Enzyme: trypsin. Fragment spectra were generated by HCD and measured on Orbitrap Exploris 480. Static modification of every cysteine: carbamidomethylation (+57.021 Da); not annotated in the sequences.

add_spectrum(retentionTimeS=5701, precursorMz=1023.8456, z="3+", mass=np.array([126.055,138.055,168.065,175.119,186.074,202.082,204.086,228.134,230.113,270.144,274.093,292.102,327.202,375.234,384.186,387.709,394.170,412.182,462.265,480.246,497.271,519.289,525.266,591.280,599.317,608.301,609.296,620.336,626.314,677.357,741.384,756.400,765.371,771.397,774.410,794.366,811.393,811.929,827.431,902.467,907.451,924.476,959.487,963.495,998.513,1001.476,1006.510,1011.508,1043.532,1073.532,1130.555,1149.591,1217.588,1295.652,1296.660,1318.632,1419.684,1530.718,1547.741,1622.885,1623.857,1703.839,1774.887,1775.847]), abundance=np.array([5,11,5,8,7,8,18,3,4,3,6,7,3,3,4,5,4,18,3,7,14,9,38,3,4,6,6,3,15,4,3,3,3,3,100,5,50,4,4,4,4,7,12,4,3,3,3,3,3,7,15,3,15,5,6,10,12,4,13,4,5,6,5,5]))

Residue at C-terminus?
The residue is arginine (R).

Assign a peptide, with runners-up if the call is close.
(pyro)-QVSNITNALSGQVAGVQTTSGNGQPGTGSTVR, probability 0.99

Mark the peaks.
y1 at 175.12, int(SN) at 202.08, int(NI) at 228.13, int(QT) at 230.11, a3 at 270.14, int(VAGV) at 327.20, y3 at 375.23, a4 at 384.19, y8^2+ at 387.71, b4-18 at 394.17, b4 at 412.18, y4 at 462.27, y10^2+ at 480.25, a5 at 497.27, y5 at 519.29, b5 at 525.27, b6-18 at 608.30, y13^2+ at 609.30, y6 at 620.34, b6 at 626.31, y7 at 677.36, y8-18 at 756.40, y16-18^2+ at 765.37, y8 at 774.41, b8-17 at 794.37, b8 at 811.39, y9 at 902.47, b9-17 at 907.45, b9 at 924.48, y10 at 959.49, b10 at 1011.51, y11 at 1073.53, y12 at 1130.56, y13 at 1217.59, b13 at 1295.65, b13 13C at 1296.66, y14 at 1318.63, y15 at 1419.68, y16-17 at 1530.72, y16 at 1547.74, y18 at 1703.84

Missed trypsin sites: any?
No site was missed.

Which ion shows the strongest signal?
The ion y8 gives the peak at m/z 774.410; it corresponds to the last 8 residues (PGTGSTVR), charge 1+.

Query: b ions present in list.
b4, b5, b6, b8, b9, b10 and b13.

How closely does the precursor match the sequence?
We calculate m/z 1023.8447, so the error is +0.9 ppm.